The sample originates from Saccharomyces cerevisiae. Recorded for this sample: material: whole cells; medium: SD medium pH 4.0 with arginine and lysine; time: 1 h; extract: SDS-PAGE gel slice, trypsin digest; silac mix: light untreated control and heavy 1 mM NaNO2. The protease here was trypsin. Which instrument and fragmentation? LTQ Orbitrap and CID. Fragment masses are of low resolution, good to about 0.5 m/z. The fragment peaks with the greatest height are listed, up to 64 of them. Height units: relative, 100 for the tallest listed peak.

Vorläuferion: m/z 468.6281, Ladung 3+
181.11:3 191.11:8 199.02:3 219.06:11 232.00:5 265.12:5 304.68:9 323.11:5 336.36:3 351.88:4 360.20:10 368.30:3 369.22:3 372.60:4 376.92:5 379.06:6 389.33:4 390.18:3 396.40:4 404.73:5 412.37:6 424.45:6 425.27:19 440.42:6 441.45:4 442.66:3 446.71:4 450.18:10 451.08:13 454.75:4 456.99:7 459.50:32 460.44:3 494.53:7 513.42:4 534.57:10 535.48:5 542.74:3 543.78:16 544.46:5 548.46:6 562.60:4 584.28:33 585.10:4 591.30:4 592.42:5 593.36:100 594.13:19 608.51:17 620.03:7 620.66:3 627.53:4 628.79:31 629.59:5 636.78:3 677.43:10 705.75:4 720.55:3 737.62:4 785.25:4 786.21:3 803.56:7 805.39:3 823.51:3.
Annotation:
ion	m/z
y3 +K(+4)EK(+4)	412.37
y4 +T	513.42
y9(2+)	543.78
y10(2+) +V	593.36
y11(2+) +A	628.79
b2 +FA	219.06
a2	191.11
Possible identities: {"FAVQVDK(+4)VTK(+4)EK(+4)": 0.99}
Elemental formula: C63H94[2H]12N16O19 | Theoretical neutral mass: 1402.8573 Da | Precursor error: +3.7 ppm | Share of listed intensity explained: 32% | Cleavages seen: 5 of 11 | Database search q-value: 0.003 | Measured neutral mass: 1402.862 Da | Residues the ladder does not order: Q4-V8, K10-K12